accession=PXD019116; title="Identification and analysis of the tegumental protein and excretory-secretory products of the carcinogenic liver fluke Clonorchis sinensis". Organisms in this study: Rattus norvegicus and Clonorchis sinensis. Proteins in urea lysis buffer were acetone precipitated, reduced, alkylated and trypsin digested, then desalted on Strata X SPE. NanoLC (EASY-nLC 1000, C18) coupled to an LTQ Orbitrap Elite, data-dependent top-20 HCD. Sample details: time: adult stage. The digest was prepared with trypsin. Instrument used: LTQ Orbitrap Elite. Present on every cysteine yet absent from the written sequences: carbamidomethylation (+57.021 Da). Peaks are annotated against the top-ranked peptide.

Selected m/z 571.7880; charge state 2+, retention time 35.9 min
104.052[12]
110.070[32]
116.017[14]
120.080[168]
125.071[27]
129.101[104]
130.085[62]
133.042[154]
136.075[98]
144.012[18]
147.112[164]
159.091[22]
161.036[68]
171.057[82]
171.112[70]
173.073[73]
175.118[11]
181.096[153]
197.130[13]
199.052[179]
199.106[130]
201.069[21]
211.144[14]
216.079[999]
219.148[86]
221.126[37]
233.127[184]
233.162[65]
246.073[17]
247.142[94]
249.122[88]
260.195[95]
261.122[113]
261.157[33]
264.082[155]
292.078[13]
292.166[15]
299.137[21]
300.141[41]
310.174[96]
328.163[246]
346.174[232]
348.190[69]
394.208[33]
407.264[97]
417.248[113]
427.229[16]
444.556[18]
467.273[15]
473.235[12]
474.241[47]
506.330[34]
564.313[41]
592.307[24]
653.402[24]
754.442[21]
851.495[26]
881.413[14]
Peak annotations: [(147.11, "y1 +K"), (260.20, "y2 +L"), (407.26, "y3 +F"), (506.33, "y4 +V"), (653.40, "y5 +F"), (754.44, "y6 +T"), (851.50, "y7 +P"), (292.08, "b2 +CM"), (129.10, "y1-18"), (130.09, "y1-17"), (417.25, "y7-18^2"), (133.04, "a1"), (264.08, "a2"), (328.16, "internal PTF-18"), (346.17, "internal PTF"), (348.19, "internal TFV"), (394.21, "internal FVF"), (592.31, "internal PTFVF"), (104.05, "M immonium"), (120.08, "F immonium")]
Ranking:
1) CMPTFVFLK [99%]
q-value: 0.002
Species: Clonorchis sinensis
Observed mass: 1141.561 Da
Termini: one end was not made by the enzyme